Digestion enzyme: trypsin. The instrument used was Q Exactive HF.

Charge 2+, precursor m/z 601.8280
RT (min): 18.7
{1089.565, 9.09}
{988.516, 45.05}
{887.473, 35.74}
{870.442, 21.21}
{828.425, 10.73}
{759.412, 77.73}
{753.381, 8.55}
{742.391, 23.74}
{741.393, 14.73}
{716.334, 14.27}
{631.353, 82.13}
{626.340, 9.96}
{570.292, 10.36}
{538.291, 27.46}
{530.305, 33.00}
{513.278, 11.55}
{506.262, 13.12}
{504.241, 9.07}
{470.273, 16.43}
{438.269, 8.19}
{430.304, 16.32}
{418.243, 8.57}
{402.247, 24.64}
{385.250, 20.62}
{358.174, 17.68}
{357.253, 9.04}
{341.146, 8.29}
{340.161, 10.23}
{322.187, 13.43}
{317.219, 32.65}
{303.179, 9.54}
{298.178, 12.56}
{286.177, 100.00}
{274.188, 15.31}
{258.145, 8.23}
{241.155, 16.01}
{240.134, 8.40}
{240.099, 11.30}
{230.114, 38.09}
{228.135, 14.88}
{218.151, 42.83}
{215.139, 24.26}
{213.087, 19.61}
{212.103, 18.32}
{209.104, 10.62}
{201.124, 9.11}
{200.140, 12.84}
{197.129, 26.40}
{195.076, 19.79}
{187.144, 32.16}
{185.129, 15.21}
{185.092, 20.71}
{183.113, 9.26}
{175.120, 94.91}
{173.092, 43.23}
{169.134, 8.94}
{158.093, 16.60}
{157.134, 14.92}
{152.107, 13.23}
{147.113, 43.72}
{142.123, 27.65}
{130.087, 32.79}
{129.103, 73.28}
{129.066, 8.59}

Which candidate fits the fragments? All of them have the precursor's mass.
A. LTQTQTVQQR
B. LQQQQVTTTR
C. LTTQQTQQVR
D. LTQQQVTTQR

Choice C, LTTQQTQQVR. Count the b and y ions that match: 8 for A, 2 for B, 10 for C and 5 for D.

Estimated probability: 99%
Fragment assignments:
158.093  y(1)-17
175.120  y(1)
187.144  a(2)
197.129  b(2)-18
215.139  b(2)
274.188  y(2)
298.178  b(3)-18
340.161  TQQ-18 internal
358.174  TQQ internal
402.247  y(3)
513.278  y(4)-17
530.305  y(4)
631.353  y(5)
742.391  y(6)-17
759.412  y(6)
870.442  y(7)-17
887.473  y(7)
988.516  y(8)
1089.565  y(9)